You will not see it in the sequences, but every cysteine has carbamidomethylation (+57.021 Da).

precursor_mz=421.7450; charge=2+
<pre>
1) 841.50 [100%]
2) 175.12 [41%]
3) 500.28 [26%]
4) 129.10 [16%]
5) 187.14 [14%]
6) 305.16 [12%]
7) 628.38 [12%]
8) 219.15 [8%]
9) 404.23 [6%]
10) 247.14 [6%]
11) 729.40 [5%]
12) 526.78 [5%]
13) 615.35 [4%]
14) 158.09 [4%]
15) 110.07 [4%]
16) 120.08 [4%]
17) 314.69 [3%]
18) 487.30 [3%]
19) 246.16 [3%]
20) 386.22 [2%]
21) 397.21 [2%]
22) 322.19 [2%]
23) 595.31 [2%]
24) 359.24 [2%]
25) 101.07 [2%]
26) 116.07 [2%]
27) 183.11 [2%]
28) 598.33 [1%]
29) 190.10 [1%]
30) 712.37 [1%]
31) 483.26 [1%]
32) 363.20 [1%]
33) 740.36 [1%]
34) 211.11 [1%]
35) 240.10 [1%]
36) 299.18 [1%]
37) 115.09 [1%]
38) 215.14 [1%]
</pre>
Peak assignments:
y1 +R	175.12
y2 +A	246.16
y3 +L	359.24
y4 +Q	487.30
y5 +Q	615.35
y6 +N	729.40
y1-NH3	158.09
y5-NH3	598.33
y6-NH3	712.37
b2-NH3	211.11
Q immonium	101.07
Proposed peptides:
#1 LNQQLAR 0.50
#2 LNQQIAR 0.50
Measured neutral mass: 841.475 Da

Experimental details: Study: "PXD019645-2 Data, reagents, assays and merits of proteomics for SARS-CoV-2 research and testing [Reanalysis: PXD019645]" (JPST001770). Digestion protease: trypsin. For these measurements the instrument was Orbitrap Fusion Lumos.